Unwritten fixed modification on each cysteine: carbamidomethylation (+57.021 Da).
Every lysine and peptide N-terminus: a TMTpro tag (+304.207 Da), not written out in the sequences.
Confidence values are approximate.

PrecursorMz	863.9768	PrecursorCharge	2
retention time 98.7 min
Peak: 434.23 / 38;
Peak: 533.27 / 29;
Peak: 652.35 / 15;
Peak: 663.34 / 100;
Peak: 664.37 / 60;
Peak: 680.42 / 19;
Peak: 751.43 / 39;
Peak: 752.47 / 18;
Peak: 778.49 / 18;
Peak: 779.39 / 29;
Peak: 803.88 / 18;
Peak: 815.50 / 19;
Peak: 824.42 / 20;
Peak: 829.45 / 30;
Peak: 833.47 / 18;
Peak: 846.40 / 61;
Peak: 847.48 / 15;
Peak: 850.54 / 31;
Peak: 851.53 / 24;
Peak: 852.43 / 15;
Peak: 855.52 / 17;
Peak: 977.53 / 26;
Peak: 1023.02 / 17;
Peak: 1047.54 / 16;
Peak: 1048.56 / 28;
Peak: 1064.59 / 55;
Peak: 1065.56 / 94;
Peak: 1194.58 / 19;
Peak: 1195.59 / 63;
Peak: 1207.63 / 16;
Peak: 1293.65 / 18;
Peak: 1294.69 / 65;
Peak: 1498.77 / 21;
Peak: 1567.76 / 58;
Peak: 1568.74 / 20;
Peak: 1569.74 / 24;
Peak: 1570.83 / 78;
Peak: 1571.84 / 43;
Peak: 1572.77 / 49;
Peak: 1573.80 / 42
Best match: EVFAVVDAAFAQR
Certainty: 0.99
Alternative assignments: none
Mods: only the fixed ones | Formula: C73[13C]7H124N18[15N]2O22 | Monoisotopic mass: 1725.9375 Da | Share of listed intensity explained: 31% | Cleavages seen: 7 of 12 | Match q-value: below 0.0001 | Source protein: Ribosomal RNA small subunit methyltransferase A (rsmA, A0ABY3X0T4) | Residues: 234-246
Peak labels:
663.34	y6
778.49	y7
1047.54	y10
1194.58	y11
1293.65	y12
434.23	b1
533.27	b2
680.42	b3
751.43	b4
850.54	b5
1064.59	b7
833.47	b5-NH3
652.35	a3
752.47	b4 isotope

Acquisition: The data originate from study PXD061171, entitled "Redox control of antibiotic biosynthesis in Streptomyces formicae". The sample analysed here came from Streptomyces formicae. Sample details: material: whole-cell biomass; medium: SFM agar; time: 5 days growth. Cleaved with trypsin. Recorded with CID fragmentation (instrument: Orbitrap Eclipse). Fragment tolerance: 0.5 m/z.